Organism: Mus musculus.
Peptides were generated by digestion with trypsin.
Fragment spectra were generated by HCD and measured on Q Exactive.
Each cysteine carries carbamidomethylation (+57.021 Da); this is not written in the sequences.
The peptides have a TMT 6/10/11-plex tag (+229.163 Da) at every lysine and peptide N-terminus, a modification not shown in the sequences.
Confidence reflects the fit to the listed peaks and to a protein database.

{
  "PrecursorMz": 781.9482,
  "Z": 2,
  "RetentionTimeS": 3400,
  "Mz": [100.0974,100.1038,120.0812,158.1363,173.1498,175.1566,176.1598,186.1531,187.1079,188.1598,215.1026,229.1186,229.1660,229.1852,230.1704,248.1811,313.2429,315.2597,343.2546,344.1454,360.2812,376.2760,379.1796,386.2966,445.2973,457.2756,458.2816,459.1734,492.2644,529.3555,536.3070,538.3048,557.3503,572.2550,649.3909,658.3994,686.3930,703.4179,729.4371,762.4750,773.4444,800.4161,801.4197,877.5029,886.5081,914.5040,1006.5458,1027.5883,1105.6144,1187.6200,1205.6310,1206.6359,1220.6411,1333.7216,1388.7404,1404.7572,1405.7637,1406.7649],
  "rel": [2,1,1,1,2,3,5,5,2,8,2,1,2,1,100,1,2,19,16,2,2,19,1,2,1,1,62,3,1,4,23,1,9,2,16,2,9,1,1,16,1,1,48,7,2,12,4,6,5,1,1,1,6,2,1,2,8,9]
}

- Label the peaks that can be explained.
  230.17 [cleaved tag], 458.28 [b2], 801.42 [b5], 536.31 [y2], 315.26 [a1], 376.28 [y1], 343.25 [b1], 762.48 [y4], 649.39 [y3], 914.50 [b6], 686.39 [b4], 557.35 [b3], 877.50 [y5], 1027.59 [b7], 1220.64 [y8], 1105.61 [y7], 1006.55 [y6], 529.36 [a3], 459.17 [DVED internal], 187.11 [DV-CO internal], 658.40 [a4], 344.15 [DVE internal], 215.10 [DV internal], 886.51 [a6], 1187.62 [b8], 229.12 [VE internal]

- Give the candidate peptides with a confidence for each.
  #1 IDVEDILCK | very high, 99%

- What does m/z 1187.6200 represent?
  m/z 1187.6200: b8, the first 8 residues (IDVEDILC), charge 1+.